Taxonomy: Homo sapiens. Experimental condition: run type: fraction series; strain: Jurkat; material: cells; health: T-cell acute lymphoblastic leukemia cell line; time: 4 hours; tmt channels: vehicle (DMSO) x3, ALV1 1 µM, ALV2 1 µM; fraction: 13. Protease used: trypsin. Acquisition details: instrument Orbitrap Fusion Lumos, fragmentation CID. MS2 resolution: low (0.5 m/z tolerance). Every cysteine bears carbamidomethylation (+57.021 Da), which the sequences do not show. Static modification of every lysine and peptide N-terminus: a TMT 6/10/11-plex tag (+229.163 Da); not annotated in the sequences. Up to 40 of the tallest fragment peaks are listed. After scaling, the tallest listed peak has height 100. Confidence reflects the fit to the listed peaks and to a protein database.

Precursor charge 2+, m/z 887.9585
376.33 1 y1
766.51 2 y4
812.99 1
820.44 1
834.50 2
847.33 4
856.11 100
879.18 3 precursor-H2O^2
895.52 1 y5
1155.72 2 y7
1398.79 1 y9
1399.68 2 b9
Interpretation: M[+15.9949]NEFLENFEK
Confidence: 0.90
Next best: nothing close
Elemental formula: C74[13C]8H125N15[15N]2O24S
Theoretical neutral mass: 1773.9013 Da
Bond coverage: 5 of 9
Precursor neutral mass: 1773.902 Da
Order taken from the database: N2-E3, F4-L5, N7-E9